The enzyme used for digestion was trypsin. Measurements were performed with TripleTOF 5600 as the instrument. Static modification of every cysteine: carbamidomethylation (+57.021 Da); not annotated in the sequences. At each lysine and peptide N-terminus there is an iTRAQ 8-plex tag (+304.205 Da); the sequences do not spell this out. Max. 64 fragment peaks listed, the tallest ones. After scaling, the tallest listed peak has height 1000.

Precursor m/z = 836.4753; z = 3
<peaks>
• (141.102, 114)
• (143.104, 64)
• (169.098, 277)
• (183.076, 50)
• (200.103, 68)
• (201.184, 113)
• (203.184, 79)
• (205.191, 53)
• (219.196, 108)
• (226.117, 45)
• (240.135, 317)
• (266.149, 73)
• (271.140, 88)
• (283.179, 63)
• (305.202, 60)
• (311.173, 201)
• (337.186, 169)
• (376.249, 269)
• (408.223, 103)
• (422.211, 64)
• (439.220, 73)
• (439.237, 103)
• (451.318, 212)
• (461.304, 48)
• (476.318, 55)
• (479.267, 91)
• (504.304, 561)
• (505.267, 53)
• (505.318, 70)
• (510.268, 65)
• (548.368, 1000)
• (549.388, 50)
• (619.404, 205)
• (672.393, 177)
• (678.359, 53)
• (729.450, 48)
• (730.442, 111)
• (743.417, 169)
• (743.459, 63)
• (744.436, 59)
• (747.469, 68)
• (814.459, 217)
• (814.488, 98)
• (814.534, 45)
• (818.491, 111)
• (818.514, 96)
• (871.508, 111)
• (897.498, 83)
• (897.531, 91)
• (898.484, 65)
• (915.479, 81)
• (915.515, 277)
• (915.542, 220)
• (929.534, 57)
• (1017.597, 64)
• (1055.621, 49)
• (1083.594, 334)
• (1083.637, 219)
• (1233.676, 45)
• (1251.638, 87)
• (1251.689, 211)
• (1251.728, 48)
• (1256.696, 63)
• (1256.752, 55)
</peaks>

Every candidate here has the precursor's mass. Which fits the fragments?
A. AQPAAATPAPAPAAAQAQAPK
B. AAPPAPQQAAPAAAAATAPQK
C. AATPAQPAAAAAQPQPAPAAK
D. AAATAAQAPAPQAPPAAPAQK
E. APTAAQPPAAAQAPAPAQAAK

The answer is AQPAAATPAPAPAAAQAQAPK, option A.

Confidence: high
Fragment annotation:
internal PA-CO	141.102
internal PA	169.098
internal AQ	200.103
internal QP	226.117
internal PAA	240.135
internal PAP	266.149
internal AAQ	271.140
internal PAPA	337.186
b1	376.249
internal PAPAA	408.223
y1	451.318
a2	476.318
b2	504.304
y2	548.368
y3	619.404
b4	672.393
y4-H2O	729.450
y4-NH3	730.442
b5	743.417
y4	747.469
b6	814.459
y5	818.514
b7-H2O	897.498
b7-NH3	898.484
b7	915.515
y6-NH3	929.534
y7	1017.597
b9	1083.594
b11-H2O	1233.676
b11	1251.689
y10	1256.696